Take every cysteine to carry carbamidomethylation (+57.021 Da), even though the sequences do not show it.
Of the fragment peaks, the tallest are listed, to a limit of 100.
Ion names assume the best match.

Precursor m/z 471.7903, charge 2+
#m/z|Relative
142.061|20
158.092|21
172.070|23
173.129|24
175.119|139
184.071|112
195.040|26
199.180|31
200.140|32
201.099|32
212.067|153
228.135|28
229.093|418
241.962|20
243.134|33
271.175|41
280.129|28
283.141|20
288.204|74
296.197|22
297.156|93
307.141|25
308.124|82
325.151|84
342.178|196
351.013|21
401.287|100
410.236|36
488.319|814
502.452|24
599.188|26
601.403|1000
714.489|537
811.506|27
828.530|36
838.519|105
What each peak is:
175.119 → y1 +R
288.204 → y2 +I
401.287 → y3 +I
488.319 → y4 +S
601.403 → y5 +L
714.489 → y6 +L
828.530 → y7 +N
229.093 → b2 +NN
342.178 → b3 +L
158.092 → y1-17
271.175 → y2-17
811.506 → y7-17
212.067 → b2-17
325.151 → b3-17
201.099 → a2
200.140 → internal NL-28
228.135 → internal NL
Putative peptide: NNLLSIIR
P(correct): 0.95
Other contenders: NNILSLLR (0.05)
Monoisotopic mass: 941.5658 Da; Cleavages seen: 7 of 7; Observed mass: 941.566 Da; Order taken from the database: none

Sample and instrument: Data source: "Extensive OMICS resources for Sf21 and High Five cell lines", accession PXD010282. The study's record names Spodoptera frugiperda and Trichoplusia ni. Sample details: strain: High Five; material: cells; extract: tryptic peptides, high pH reversed-phase prefractionated; method: MaxQuant Andromeda peak list, HCD FTMS. Proteolysis was carried out with trypsin. Peaks come from MaxQuant's processed lists, in which most multiply charged fragments are given as 1+.